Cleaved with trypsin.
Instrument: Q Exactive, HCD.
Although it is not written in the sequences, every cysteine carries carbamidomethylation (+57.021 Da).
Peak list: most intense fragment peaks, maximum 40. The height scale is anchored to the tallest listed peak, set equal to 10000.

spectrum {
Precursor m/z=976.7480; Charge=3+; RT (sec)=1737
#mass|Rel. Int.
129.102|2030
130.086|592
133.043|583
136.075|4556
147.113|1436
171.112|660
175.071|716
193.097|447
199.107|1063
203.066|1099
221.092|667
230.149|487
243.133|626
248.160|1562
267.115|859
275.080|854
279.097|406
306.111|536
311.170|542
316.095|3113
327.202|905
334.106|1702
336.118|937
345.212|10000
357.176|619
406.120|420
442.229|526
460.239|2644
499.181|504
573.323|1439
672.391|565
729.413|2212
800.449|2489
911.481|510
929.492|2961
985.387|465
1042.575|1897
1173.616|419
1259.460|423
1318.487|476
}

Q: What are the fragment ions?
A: 147.113: y1 +K, 248.160: y2 +T, 345.212: y3 +P, 460.239: y4 +D, 573.323: y5 +I, 672.391: y6 +V, 729.413: y7 +G, 800.449: y8 +A, 929.492: y9 +E, 1042.575: y10 +I, 1173.616: y11 +M, 203.066: b2 +DS, 334.106: b3 +M, 1318.487: b12, 129.102: y1-18, 130.086: y1-17, 230.149: y2-18, 327.202: y3-18, 442.229: y4-18, 911.481: y9-18, 316.095: b3-18, 175.071: a2, 306.111: a3, 171.112: internal PT-28, 193.097: internal YG-28, 199.107: internal PT, 221.092: internal YG, 243.133: internal IE, 275.080: internal CN, 279.097: internal YD, 336.118: internal GYD, 357.176: internal EAGV, 406.120: internal CNM, 499.181: internal YGYD, 133.043: C(cam) immonium, 136.075: Y immonium

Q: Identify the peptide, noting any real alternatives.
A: DSMYGYDADKGDYCNMIEAGVIDPTK (prob. 0.99)